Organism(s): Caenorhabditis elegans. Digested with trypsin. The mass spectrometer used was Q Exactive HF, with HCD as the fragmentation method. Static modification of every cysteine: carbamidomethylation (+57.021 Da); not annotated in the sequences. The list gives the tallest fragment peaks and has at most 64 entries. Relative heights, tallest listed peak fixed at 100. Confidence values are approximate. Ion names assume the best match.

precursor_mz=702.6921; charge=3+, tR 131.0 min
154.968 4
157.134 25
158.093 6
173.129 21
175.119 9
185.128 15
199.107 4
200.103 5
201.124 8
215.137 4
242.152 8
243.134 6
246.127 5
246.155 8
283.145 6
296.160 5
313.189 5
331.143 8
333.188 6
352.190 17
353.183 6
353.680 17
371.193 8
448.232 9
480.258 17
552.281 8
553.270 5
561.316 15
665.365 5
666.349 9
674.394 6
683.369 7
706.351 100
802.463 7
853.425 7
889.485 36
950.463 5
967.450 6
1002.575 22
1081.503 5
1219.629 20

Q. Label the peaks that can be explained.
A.
m/z 157.134: int. AL-CO
m/z 158.093: y(1)-NH3+
m/z 175.119: y(1)+
m/z 185.128: int. AL
m/z 200.103: b(2)+
m/z 215.137: int. LE-CO
m/z 242.152: int. QL
m/z 243.134: int. LE
m/z 296.160: b(3)-NH3+
m/z 313.189: b(3)+
m/z 333.188: y(3)+
m/z 353.183: int. LEQ-H2O
m/z 353.680: y(6)++
m/z 371.193: int. LEQ
m/z 480.258: y(4)+
m/z 552.281: b(5)-H2O+
m/z 553.270: b(5)-NH3+
m/z 665.365: b(6)-H2O+
m/z 666.349: b(6)-NH3+
m/z 683.369: b(6)+
m/z 706.351: y(6)+
m/z 853.425: y(7)+
m/z 967.450: y(8)+
m/z 1081.503: y(9)+

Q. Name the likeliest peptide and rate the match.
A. QALEQLLQTNNFPEFTGR 99%

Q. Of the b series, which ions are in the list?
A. b2, b3 and b6.